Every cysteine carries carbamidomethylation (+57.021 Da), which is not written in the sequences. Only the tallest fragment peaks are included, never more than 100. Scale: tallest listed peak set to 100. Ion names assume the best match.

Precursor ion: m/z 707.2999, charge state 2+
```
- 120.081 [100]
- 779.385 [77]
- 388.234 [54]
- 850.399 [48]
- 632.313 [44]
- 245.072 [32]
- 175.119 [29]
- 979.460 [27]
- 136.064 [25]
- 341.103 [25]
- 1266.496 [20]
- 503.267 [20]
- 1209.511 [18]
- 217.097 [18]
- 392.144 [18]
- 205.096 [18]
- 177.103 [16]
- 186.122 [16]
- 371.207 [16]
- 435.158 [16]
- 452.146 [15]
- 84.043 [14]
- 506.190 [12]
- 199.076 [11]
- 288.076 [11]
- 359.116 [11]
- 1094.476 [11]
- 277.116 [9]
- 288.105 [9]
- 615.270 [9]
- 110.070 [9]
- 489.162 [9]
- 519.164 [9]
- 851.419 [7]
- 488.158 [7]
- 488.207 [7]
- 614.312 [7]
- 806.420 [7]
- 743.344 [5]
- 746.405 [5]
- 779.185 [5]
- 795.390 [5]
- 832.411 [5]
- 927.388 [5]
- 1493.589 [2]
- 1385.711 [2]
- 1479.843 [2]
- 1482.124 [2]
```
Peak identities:
  84.043 immonium E-H2O
  120.081 immonium F
  175.119 y1
  177.103 a2
  205.096 b2
  277.116 FE internal
  371.207 y3-NH3
  388.234 y3
  392.144 FED internal
  435.158 b4
  503.267 y4
  506.190 FEDN internal
  614.312 y5-H2O
  615.270 y5-NH3
  632.313 y5
  779.385 y6
  832.411 y7-H2O
  850.399 y7
  979.460 y8
  1094.476 y9
  1209.511 y10
  1266.496 y11
Best match: FGDDEAFEDNVR, high, 99%
PTMs: none; Mass error: +0.6 ppm; Explained intensity: 69%; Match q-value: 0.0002; Observed mass: 1412.585 Da

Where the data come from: Phosphopeptide enrichment by HAMMOC (hydroxy acid-modified metal oxide chromatography) followed by LC-MS/MS; some runs analyse a precipitate fraction. The proteins underwent trypsin digestion.